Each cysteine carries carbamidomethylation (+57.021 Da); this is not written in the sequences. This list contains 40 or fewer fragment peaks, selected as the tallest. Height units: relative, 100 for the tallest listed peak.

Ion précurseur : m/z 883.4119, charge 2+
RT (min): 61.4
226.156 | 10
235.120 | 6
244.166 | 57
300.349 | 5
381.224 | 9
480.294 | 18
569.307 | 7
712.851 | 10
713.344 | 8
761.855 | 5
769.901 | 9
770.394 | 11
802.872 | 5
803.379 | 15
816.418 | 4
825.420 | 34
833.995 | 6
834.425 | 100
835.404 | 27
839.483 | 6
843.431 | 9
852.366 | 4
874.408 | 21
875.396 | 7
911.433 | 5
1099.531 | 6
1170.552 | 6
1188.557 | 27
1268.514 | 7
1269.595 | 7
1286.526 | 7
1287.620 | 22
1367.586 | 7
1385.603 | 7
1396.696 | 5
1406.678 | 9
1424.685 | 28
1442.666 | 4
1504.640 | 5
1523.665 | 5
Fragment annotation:
y(2)-H2O	226.156
internal HP	235.120
y(2)	244.166
y(3)	381.224
y(4)	480.294
b(5)-H3PO4	569.307
b(12)-H3PO4 2+	712.851
y(13)-H3PO4 2+	769.901
prec-H3PO4 2+	834.425
y(7)-H2O	835.404
prec-H2O 2+	874.408
y(9)	1099.531
b(10)-H3PO4	1188.557
b(10)-H2O	1268.514
b(10)	1286.526
b(11)-H3PO4	1287.620
b(11)-H2O	1367.586
b(11)	1385.603
b(12)-H3PO4	1424.685
b(12)-H2O	1504.640
Peptide candidates: {"ETRIS(+79.97)FVEEDVHPK": "75%", "ET(+79.97)RISFVEEDVHPK": "15%"}
The fragments leave the site open.
Neutral mass: 1764.809 Da

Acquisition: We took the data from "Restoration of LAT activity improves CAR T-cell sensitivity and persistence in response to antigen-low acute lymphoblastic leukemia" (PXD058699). Sample from Homo sapiens. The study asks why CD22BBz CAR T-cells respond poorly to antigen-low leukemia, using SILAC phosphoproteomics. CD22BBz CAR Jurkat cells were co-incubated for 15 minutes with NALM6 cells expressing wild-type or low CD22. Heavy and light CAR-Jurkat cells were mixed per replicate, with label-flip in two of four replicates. The sample: strain: Jurkat (CD22BBz CAR clone) co-incubated with NALM6; material: cells; time: 15 min co-incubation; extract: phosphopeptides (TiO2 and Fe-NTA enrichment); fraction: high pH fraction 11. Proteolysis was carried out with trypsin. Run on Q Exactive HF-X, fragmented with HCD.